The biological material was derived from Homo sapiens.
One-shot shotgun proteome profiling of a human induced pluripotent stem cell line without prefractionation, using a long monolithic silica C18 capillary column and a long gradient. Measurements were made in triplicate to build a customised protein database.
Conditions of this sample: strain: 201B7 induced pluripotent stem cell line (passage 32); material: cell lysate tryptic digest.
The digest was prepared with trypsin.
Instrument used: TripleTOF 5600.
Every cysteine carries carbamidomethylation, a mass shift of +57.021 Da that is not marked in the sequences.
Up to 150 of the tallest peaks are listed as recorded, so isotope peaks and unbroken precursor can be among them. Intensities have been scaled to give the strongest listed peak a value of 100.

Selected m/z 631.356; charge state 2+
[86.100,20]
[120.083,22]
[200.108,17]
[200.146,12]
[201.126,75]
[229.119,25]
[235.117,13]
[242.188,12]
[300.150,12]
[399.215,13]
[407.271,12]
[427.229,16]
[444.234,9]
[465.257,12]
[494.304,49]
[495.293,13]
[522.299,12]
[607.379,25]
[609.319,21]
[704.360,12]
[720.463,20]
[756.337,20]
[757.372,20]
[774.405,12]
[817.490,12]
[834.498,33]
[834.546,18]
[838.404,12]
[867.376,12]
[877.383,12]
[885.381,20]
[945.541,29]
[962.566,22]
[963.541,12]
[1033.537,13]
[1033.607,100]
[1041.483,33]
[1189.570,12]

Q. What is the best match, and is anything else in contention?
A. DIAQNILSFLK (almost certain, 99%)

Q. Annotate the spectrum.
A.
imm F	120.083
a2	201.126
b2	229.119
y2-H2O	242.188
b3	300.150
y3	407.271
int. IAQN	427.229
y4	494.304
y5	607.379
y6	720.463
y7-NH3	817.490
y7	834.498
y8-NH3	945.541
y8	962.566
y9	1033.607

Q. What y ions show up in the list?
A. y3, y4, y5, y6, y7, y8 and y9.

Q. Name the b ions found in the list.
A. b2 and b3.